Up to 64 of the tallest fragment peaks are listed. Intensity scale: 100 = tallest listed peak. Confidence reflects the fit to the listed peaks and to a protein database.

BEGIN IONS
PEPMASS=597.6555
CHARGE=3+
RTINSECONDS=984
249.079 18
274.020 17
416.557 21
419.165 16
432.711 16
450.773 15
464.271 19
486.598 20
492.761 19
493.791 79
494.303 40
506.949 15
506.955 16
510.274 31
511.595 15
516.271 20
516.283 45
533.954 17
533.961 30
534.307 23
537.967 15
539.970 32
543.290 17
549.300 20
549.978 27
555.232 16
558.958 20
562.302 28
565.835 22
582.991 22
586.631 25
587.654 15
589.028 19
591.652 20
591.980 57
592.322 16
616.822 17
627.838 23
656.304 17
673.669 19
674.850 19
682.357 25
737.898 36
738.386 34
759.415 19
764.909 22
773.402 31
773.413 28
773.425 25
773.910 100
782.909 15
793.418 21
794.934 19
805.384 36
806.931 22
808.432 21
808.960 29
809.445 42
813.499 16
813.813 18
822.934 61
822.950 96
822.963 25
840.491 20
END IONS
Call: (ac)-SRIYQDSALRNKAVQ (90%)
Monoisotopic mass: 1789.9435 Da; Precursor mass error: +0.7 ppm; Bonds covered: 6 of 14; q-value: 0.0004; Taxon: Mus musculus
Peak annotations: 493.791 -> y9²⁺, 534.307 -> a4, 562.302 -> b4, 591.652 -> precursor-H2O³⁺, 591.980 -> precursor-NH3³⁺, 616.822 -> b10²⁺, 737.898 -> b12²⁺, 764.909 -> b13-NH3²⁺, 773.413 -> b13²⁺, 805.384 -> b6, 822.950 -> b14²⁺

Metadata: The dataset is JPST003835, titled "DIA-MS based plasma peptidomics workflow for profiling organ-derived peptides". The sample material stems from Mus musculus. The sample: material: kidney; extract: endogenous peptide extract. Proteolytic digestion was not part of the sample preparation. The instrument was timsTOF HT.